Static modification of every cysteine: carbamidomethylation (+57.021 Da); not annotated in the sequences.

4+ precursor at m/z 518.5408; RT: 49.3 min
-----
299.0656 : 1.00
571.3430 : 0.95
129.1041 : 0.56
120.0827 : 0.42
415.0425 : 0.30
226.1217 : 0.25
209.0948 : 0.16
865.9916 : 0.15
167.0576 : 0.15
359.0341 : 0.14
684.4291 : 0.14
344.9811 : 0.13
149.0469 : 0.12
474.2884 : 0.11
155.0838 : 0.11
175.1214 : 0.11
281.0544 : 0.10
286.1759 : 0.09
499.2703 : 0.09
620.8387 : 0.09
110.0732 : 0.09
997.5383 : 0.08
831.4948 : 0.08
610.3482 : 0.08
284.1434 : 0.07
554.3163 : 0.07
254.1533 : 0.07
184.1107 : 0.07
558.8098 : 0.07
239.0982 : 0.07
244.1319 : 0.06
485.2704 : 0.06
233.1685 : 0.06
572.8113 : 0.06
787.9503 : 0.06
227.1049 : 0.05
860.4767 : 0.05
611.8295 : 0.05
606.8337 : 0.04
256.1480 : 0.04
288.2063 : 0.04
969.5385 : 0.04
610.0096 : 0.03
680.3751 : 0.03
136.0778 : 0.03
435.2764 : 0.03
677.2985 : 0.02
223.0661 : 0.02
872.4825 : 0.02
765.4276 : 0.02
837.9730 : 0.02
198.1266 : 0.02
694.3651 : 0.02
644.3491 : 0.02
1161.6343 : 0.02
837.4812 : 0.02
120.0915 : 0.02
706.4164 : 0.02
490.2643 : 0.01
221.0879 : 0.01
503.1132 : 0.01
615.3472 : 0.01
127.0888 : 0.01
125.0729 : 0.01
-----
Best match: DKPGVYTRVSHFLPWIR
Est. probability: 98%
Molecular formula: C98H147N27O23; Monoisotopic mass: 2070.1163 Da; Precursor error: +8.6 ppm; Matched intensity: 47%; Bonds covered: 11 of 16; Source protein: Urokinase-type plasminogen activator (PLAU, P00749); Position in protein: 404-420; Species: Homo sapiens; Precursor neutral mass: 2070.134 Da
Fragment annotation:
-----
299.0656 : 1.00 ?
571.3430 : 0.95 y4
129.1041 : 0.56 ?
120.0827 : 0.42 F immonium
415.0425 : 0.30 ?
226.1217 : 0.25 b2-H2O
209.0948 : 0.16 ?
865.9916 : 0.15 y14++
167.0576 : 0.15 ?
359.0341 : 0.14 ?
684.4291 : 0.14 y5
344.9811 : 0.13 ?
149.0469 : 0.12 ?
474.2884 : 0.11 y3
155.0838 : 0.11 internal PG
175.1214 : 0.11 y1
281.0544 : 0.10 ?
286.1759 : 0.09 y4++
499.2703 : 0.09 ?
620.8387 : 0.09 b11++
110.0732 : 0.09 H immonium
997.5383 : 0.08 ?
831.4948 : 0.08 y6
610.3482 : 0.08 ?
284.1434 : 0.07 internal PW
554.3163 : 0.07 y4-NH3
254.1533 : 0.07 internal PGV
184.1107 : 0.07 ?
558.8098 : 0.07 ?
239.0982 : 0.07 ?
244.1319 : 0.06 b2
485.2704 : 0.06 ?
233.1685 : 0.06 ?
572.8113 : 0.06 ?
787.9503 : 0.06 y12++
227.1049 : 0.05 b2-NH3
860.4767 : 0.05 ?
611.8295 : 0.05 b11-H2O++
606.8337 : 0.04 ?
256.1480 : 0.04 internal PW-CO
288.2063 : 0.04 y2
969.5385 : 0.04 ?
610.0096 : 0.03 y15+++
680.3751 : 0.03 ?
136.0778 : 0.03 Y immonium
435.2764 : 0.03 ?
677.2985 : 0.02 ?
223.0661 : 0.02 ?
872.4825 : 0.02 ?
765.4276 : 0.02 ?
837.9730 : 0.02 ?
198.1266 : 0.02 ?
694.3651 : 0.02 b12++
644.3491 : 0.02 ?
1161.6343 : 0.02 ?
837.4812 : 0.02 y13++
120.0915 : 0.02 ?
706.4164 : 0.02 y11++
490.2643 : 0.01 ?
221.0879 : 0.01 ?
503.1132 : 0.01 ?
615.3472 : 0.01 ?
127.0888 : 0.01 internal PG-CO
125.0729 : 0.01 ?
-----

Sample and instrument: This one is from Homo sapiens. The proteins had been digested by trypsin. Fragmented using HCD.